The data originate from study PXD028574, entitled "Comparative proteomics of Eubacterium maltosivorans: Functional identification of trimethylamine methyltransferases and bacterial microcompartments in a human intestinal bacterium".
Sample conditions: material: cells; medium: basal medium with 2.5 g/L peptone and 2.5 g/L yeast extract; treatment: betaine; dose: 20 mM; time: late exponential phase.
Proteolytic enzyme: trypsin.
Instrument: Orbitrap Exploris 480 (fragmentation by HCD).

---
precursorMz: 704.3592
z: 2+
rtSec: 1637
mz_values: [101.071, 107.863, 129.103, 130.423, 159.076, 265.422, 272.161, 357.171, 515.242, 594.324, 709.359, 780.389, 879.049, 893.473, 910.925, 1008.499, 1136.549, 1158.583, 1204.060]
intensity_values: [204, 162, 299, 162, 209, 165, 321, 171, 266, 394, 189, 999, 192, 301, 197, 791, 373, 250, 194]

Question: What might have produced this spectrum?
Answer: TGIQDIADYANVK, 99%

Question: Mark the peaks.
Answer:
imm(Q) 101.07
y1-H2O 129.10
b2 159.08
b3 272.16
b5 515.24
y5 594.32
y7 780.39
y8 893.47
y9 1008.50
y10 1136.55

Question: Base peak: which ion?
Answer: The ion y7 gives the peak at m/z 780.389; it corresponds to the last 7 residues (ADYANVK), charge 1+.

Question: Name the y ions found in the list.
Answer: y5, y7, y8, y9 and y10.

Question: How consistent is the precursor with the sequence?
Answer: The theoretical value, m/z 704.3594, yields a relative error of -0.2 ppm.